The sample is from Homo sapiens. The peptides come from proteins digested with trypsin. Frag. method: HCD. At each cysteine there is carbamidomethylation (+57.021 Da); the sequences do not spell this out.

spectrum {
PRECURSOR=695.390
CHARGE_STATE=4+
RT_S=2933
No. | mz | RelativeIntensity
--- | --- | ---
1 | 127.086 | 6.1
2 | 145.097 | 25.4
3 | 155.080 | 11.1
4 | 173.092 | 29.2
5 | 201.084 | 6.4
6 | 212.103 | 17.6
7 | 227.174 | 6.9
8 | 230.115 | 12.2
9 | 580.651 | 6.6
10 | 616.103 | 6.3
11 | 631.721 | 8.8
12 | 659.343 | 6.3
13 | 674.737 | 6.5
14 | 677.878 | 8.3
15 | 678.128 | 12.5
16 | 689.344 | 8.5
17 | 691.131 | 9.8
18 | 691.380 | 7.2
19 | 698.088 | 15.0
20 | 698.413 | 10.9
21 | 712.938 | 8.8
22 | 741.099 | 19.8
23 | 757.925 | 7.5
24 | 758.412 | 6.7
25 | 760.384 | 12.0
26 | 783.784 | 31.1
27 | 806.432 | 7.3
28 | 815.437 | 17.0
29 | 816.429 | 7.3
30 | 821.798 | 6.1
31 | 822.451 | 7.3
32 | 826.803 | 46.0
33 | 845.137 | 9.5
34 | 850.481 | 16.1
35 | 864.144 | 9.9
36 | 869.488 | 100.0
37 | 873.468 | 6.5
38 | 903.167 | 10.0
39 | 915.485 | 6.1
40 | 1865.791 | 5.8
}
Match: ATGAEQEAQRAQLLGLIQRVVRENK 90%
Chemical formula: C117H204N40O38
Theoretical neutral mass: 2777.5260 Da
Explained intensity: 67%
Backbone bonds with an ion: 9 of 24
Protein match: GTPase IMAP family member 4 (GIMAP4, Q9NUV9)
Species: Homo sapiens
Peak annotations: {"a2": 145.097, "b2-H2O": 155.080, "b2": 173.092, "b3-H2O": 212.103, "LL internal": 227.174, "b3": 230.115, "y16^3": 631.721, "precursor-NH3^4": 691.131, "precursor-NH3^4 13C": 691.380, "y18^3": 698.088, "y12^2": 712.938, "y19^3": 741.099, "y20^3": 783.784, "y21^3": 826.803, "y22^3": 850.481, "y23^3": 869.488, "y24^3": 903.167}